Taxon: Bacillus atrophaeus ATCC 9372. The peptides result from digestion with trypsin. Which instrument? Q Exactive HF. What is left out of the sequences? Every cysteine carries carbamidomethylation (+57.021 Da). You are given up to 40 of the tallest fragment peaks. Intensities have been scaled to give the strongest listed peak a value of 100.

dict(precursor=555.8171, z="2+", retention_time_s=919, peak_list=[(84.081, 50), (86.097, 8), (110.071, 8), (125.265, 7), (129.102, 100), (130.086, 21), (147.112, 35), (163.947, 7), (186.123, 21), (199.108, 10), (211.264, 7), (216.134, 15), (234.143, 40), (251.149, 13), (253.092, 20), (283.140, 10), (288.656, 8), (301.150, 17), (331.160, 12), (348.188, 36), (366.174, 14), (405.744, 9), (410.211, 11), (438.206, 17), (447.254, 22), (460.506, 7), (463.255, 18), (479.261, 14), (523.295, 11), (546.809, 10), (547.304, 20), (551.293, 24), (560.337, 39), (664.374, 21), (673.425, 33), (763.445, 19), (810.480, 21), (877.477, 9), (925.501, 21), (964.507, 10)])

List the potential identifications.
1) GKDHLIVNSK | almost certain

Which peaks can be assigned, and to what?
y1-18 129.102, imm(K-17) 84.081, y2 234.143, y5 560.337, y3 348.188, y1 147.112, y6 673.425, b5 551.293, y4 447.254, b6 664.374, y1-17 130.086, y7 810.480, y8 925.501, b2 186.123, int(DH) 253.092, parent-17(2+) 547.304, b7 763.445, y8(2+) 463.255, b4 438.206, b3 301.150, y2-18 216.134, int(DHL) 366.174, int(DHLI) 479.261, int(HL) 251.149, y3-17 331.160, a4 410.211, a5 523.295, b3-18 283.140, b9 964.507, parent-18(2+) 546.809, y7(2+) 405.744, b8 877.477, imm(L/I) 86.097, imm(H) 110.071